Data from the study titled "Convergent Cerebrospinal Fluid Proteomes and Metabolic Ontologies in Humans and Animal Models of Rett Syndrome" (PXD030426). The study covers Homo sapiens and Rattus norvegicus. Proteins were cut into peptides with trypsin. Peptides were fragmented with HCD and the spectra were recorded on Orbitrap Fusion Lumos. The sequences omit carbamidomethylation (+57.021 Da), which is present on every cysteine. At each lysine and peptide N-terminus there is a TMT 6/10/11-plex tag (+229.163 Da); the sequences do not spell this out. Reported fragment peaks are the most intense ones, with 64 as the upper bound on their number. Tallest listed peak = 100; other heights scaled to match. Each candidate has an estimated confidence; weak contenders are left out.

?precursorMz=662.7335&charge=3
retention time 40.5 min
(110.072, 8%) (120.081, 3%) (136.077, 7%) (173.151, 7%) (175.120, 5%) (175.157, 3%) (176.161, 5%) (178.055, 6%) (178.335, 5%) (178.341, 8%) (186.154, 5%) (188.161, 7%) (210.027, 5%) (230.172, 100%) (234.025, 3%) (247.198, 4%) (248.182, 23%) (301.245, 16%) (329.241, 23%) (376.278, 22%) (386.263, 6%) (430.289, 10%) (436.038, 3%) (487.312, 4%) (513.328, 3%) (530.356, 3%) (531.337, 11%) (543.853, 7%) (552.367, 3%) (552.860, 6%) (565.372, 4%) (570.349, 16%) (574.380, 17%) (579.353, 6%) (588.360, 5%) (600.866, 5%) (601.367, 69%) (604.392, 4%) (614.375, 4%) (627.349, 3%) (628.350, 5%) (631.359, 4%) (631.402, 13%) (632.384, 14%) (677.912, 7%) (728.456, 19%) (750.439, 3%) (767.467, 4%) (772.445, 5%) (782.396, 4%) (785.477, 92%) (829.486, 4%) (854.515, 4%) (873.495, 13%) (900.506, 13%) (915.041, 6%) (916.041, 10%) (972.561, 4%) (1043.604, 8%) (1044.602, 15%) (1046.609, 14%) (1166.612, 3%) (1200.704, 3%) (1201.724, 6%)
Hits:
* VTTTPKN[+0.9840]GPGPTK | very high
Modifications: deamidation on N7 | Chemical formula: C80[13C]12H155N18[15N]3O26 | Calculated monoisotopic mass: 1985.1766 Da | Mass error: +1.1 ppm | Backbone bonds with an ion: 10 of 12
Assignments:
m/z 230.172: whole tag
m/z 301.245: a1
m/z 329.241: b1
m/z 376.278: y1
m/z 430.289: b2
m/z 513.328: b3-H2O
m/z 531.337: b3
m/z 543.853: b6++
m/z 570.349: internal-PKN[+0.9840]
m/z 574.380: y3
m/z 601.367: b7++
m/z 604.392: a4
m/z 614.375: b4-H2O
m/z 631.402: y4
m/z 632.384: b4
m/z 677.912: y9++
m/z 728.456: y5
m/z 767.467: y6-H2O
m/z 785.477: y6
m/z 829.486: y12++
m/z 900.506: y7
m/z 1201.724: b7